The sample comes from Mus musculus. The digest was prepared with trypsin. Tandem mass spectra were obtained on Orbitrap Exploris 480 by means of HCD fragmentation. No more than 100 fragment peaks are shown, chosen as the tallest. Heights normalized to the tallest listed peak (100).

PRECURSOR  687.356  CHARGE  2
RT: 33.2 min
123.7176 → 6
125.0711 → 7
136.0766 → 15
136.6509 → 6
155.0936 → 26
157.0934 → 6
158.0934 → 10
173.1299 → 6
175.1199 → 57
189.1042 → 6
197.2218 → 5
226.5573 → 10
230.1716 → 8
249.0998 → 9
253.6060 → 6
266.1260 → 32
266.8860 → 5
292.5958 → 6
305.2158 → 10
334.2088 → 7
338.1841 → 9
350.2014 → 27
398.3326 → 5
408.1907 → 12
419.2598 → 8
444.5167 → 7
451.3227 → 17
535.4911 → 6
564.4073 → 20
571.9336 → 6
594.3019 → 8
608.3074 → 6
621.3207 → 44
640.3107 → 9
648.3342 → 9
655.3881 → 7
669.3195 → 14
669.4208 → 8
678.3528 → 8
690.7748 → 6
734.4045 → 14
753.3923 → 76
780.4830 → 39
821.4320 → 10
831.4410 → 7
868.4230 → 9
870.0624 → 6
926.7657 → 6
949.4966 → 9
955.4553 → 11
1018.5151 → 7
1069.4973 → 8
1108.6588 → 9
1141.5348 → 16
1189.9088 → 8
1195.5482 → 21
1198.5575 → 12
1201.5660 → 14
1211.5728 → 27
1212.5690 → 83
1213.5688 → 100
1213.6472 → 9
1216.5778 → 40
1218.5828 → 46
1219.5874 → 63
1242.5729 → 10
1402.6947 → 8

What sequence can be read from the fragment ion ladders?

The precursor's neutral mass is 1372.697 Da, given m/z 687.356 and charge 2+.

The y series is read from the C-terminus and starts from water plus a proton (19.018):
y1 175.1199: +156.1021 = R
y2 338.1841: +163.0642 = Y
y? 640.3107: +302.1266 = a gap (residues unknown)
y? 753.3923: +113.0816 = L/I
y? 868.4230: +115.0307 = D
y? 955.4553: +87.0323 = S
Last y ion to MH+: 418.25 = N with the terminal +304.21

Start at 1.007 (a proton) and follow the b series from the N-terminus:
b1 419.2598: +418.2525 = N with the terminal +304.21
b3 621.3207: +202.0609 = possibly A + M, or C + V, or D + S
b4 734.4045: +113.0838 = L/I
b5 821.4320: +87.0275 = S
b6 949.4966: +128.0646 = Q
The whole peptide (MH+ - H2O) lies 406.20 above the last b ion, matching a gap (residues unknown)

Between the cleavages of b 949.4966 and y 338.1841, by the precursor mass: 87.03 = S

(tmtpro)-NSDISQSYR matches; calculated mass 1372.691 Da. The masses do not tell L from I, so that choice is not read from the ladders.

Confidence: 99%
Interpreted peaks:
753.39: y6
175.12: y1
621.32: b3
136.08: imm Y
734.40: b4
408.19: y3-NH3
955.46: y8
305.22: whole tag
158.09: y1-NH3
821.43: b5
949.50: b6
640.31: y5
338.18: y2
868.42: y7
678.35: prec-H2O++
419.26: b1
1018.52: b7-H2O